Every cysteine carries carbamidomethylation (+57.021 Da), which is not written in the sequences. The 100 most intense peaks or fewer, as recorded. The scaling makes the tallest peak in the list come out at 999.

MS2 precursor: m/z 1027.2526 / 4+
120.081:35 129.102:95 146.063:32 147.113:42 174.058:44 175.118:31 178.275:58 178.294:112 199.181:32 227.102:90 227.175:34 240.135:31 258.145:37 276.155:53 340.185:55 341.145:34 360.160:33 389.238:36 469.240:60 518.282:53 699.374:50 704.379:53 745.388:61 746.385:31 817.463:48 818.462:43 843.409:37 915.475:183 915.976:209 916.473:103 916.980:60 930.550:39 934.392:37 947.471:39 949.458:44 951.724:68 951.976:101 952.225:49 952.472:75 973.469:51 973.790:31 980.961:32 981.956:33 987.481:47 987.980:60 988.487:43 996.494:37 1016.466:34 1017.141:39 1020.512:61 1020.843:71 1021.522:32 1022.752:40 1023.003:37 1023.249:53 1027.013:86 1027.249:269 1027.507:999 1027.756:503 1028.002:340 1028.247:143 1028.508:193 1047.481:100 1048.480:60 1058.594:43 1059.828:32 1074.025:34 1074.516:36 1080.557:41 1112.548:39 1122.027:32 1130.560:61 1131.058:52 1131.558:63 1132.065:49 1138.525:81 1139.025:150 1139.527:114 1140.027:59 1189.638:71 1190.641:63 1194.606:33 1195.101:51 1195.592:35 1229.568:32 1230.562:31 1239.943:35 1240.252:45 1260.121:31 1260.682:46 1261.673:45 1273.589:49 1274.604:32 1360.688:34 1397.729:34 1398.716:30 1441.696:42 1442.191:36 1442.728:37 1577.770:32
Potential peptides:
1. [Carbamyl]-MEPENKYLPELMAEKDSLDPSFTHAMQLLSVEIEK (confidence 75%)
Precursor neutral mass: 4104.981 Da
Peak annotations: 147.113: y1; 276.155: y2; 389.238: y3; 518.282: y4; 704.379: y6; 817.463: y7; 930.550: y8; 1058.594: y9; 1189.638: y10; 1260.682: y11; 1397.729: y12; 699.374: y12++; 915.475: y16++; 1130.560: y20++; 1194.606: y21++; 1139.025: b19++; 129.102: y1-H2O; 258.145: y2-H2O; 1020.512: y18-H2O++; 1122.027: y20-NH3++; 1577.770: y28-NH3++; 1016.466: b17-NH3++; 1022.752: prec-H2O++++; 1023.003: prec-NH3++++; 1027.249: prec++++; 340.185: int. LPE; 341.145: int. PEN; 469.240: int. PENK; 745.388: int. PENKYL; 120.081: immonium F; 746.385: int. PENKYL isotope; 818.462: y7 isotope; 915.976: y16++ isotope; 916.473: y16++ 2nd isotope; 916.980: y16++ 3rd isotope; 1023.249: prec-NH3++++ isotope; 1027.507: prec++++ isotope; 1027.756: prec++++ 2nd isotope; 1028.002: prec++++ 3rd isotope; 1131.058: y20++ isotope; 1131.558: y20++ 2nd isotope; 1132.065: y20++ 3rd isotope; 1139.527: b19++ isotope; 1140.027: b19++ 2nd isotope; 1190.641: y10 isotope; 1195.101: y21++ isotope; 1195.592: y21++ 2nd isotope

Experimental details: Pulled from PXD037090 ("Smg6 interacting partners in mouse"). The sample was taken from Mus musculus. Conditions of this sample: material: chromatoid body from testis; genotype: Smg6 germ-cell conditional knockout (Ngn3-Cre); extract: DDX4 immunoprecipitation (chromatoid body isolation). Proteolytic enzyme: trypsin. For these measurements the instrument was LTQ Orbitrap Elite and fragmentation was done by HCD.